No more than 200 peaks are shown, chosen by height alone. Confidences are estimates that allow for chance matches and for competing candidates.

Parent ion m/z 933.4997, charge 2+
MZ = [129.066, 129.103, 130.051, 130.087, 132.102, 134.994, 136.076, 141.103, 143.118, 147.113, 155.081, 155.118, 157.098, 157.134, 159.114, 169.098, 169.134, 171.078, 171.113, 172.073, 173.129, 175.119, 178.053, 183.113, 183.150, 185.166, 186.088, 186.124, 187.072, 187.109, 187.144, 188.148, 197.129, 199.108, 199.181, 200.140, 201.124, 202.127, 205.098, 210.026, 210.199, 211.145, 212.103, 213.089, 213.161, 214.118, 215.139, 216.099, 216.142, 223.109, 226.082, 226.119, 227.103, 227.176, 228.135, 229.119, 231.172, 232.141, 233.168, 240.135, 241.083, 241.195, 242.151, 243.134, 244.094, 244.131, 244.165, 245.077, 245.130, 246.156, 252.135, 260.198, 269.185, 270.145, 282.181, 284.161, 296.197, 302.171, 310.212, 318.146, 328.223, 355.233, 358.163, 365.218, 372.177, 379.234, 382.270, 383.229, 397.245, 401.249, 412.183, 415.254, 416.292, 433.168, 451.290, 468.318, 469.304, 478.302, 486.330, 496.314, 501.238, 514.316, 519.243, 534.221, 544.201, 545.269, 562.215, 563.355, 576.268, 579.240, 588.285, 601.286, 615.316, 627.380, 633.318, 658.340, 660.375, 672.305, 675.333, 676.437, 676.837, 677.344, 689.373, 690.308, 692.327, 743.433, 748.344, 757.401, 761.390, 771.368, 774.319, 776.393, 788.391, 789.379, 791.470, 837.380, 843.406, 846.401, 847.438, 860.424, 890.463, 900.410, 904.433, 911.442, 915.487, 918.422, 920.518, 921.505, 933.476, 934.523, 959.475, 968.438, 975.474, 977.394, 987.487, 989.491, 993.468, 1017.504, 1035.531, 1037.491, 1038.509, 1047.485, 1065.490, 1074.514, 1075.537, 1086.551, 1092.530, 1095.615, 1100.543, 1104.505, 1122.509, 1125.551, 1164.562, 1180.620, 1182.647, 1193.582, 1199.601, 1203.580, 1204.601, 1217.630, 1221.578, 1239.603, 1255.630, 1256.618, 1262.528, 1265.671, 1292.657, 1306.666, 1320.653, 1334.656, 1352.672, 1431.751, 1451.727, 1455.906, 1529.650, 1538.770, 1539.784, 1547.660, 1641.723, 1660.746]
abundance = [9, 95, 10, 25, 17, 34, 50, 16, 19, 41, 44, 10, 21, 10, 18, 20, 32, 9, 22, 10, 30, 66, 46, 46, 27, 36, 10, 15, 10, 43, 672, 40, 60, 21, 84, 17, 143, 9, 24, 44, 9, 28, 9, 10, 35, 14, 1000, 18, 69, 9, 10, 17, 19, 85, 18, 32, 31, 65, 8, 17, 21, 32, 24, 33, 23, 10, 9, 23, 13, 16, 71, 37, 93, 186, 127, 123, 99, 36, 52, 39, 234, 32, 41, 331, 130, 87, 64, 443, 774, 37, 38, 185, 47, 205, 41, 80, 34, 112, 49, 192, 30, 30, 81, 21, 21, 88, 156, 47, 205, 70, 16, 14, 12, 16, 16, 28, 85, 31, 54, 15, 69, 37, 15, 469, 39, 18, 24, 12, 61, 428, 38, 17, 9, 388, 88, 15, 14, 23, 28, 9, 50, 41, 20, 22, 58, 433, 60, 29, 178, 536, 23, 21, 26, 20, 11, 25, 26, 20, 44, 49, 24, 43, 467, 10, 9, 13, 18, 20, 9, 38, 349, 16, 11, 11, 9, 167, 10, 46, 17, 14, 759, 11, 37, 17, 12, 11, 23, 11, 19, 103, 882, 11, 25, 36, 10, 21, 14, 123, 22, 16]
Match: TLLSVPGYDEKVEFGVL (high, 99%)
PTMs: none; Molecular formula: C87H136N18O27; Calculated monoisotopic mass: 1864.9822 Da; Mass error: +1.4 ppm; Intensity explained: 37%; Bond coverage: 11 of 16; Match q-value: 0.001; Protein match: Valine--tRNA ligase, mitochondrial (VAS1, P07806); Organism: Saccharomyces cerevisiae; Measured neutral mass: 1864.985 Da; Cleavage: one end was not made by the enzyme
Labelled peaks: b2 215.139; y12 1352.672; b4-H2O 397.245; a2 187.144; internal PGYDEK 690.308; b3 328.223; b5-H2O 496.314; b4 415.254; internal PGYDE 562.215; internal SVP 284.161; y12-H2O 1334.656; y7 791.470; b2 isotope 216.142; y12++ 676.837; y14-NH3++ 761.390; b2-H2O 197.129; y8 920.518; b3-H2O 310.212; immonium Y 136.076; a5 486.330; y9 1035.531; a2 isotope 188.148; internal PGY 318.146; y11 1255.630; y12++ isotope 677.344; y2-H2O 213.161; y2 231.172; b5 514.316; y13 1451.727; y14 1538.770; y1 132.102; y14 isotope 1539.784; b13 1431.751; b10 1075.537

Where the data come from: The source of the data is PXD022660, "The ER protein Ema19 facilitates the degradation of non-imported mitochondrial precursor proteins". The study's record names Chlamydomonas reinhardtii and Saccharomyces cerevisiae. Protease: trypsin. Instrument: Q Exactive HF. Processing: isotope clusters collapsed and converted to charge 1; other peaks left as measured.